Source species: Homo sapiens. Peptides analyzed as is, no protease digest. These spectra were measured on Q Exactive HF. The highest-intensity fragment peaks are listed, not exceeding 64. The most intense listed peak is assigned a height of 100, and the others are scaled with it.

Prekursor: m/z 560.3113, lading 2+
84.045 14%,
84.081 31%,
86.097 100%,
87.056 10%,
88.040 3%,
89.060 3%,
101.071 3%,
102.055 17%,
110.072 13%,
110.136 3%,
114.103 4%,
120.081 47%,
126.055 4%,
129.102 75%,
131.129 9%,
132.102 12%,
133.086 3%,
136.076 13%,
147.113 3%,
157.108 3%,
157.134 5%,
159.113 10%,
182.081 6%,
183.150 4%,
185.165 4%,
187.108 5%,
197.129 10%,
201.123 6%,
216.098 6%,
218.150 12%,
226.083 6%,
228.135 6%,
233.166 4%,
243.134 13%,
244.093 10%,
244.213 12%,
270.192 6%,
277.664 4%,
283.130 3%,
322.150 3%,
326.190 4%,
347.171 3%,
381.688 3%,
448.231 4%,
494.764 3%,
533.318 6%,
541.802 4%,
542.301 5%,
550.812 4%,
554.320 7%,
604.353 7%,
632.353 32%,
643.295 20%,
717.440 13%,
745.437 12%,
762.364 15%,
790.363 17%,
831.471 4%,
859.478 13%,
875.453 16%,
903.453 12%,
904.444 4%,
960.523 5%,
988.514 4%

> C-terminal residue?
Leucine or isoleucine, L/I.

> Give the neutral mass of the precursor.
Evaluating 2 × (m/z − 1.00728) gives 1118.608 Da.

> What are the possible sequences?
* RQYLAINEI - very likely

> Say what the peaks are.
immonium E-H2O = 84.045 | immonium L/I = 86.097 | immonium N = 87.056 | immonium Q = 101.071 | immonium E = 102.055 | y1 = 132.102 | immonium Y = 136.076 | y2-H2O = 243.134 | b3 = 448.231 | b8++ = 494.764 | a5 = 604.353 | b5 = 632.353 | a6 = 717.440 | b6 = 745.437 | b7 = 859.478 | a8 = 960.523 | b8 = 988.514

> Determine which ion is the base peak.
m/z 86.097 = immonium L/I; the immonium ion of leucine or isoleucine.

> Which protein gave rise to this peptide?
Inositol 1,4,5-trisphosphate-gated calcium channel ITPR1 (ITPR1, Q14643), residues 748 to 756.

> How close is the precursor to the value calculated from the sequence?
Calculation gives m/z 560.3115, hence an error of -0.3 ppm.

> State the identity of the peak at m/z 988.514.
Identity of m/z 988.514: b8 - the first 8 residues (RQYLAINE), charge 1+.